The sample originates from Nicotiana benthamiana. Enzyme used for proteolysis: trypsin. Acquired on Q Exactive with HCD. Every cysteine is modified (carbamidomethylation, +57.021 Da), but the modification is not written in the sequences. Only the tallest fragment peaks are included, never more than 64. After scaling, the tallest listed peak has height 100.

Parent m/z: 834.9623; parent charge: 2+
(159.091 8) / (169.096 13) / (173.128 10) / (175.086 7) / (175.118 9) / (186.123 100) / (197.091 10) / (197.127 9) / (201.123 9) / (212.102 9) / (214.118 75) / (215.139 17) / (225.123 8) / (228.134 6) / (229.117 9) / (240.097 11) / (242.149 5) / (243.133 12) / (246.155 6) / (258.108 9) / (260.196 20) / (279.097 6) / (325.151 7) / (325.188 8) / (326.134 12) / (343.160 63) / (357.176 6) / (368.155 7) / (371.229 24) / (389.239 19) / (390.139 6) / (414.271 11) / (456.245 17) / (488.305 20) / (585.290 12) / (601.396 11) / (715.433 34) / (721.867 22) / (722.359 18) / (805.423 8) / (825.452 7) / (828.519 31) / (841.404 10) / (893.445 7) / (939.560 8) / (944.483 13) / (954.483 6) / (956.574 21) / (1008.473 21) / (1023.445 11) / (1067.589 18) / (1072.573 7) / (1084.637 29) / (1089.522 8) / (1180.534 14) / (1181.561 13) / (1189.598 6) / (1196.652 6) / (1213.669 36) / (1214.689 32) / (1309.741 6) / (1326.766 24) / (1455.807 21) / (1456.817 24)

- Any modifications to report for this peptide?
  Modifications to report: none.

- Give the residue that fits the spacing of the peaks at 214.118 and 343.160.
  Here the gap is 129.042, a match for glutamate (E) with its residue mass of 129.043.

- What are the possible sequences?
    NVELEQQINLVELK [99%]

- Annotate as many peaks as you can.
  a2 186.123
b2-NH3 197.091
internal-VE-CO 201.123
b2 214.118
internal-EL-CO 215.139
internal-EL-H2O 225.123
internal-IN 228.134
internal-VE 229.117
internal-EQ-H2O 240.097
internal-QI 242.149
internal-EL 243.133
internal-EQ 258.108
y2 260.196
b3-H2O 325.151
b3-NH3 326.134
b3 343.160
y3-H2O 371.229
y3 389.239
b4 456.245
y4 488.305
b5 585.290
y5 601.396
y6 715.433
y7 828.519
b7 841.404
y8-NH3 939.560
b8 954.483
y8 956.574
y9 1084.637
y10-NH3 1196.652
y10 1213.669
y11-NH3 1309.741
y11 1326.766
y12 1455.807
y12 isotope 1456.817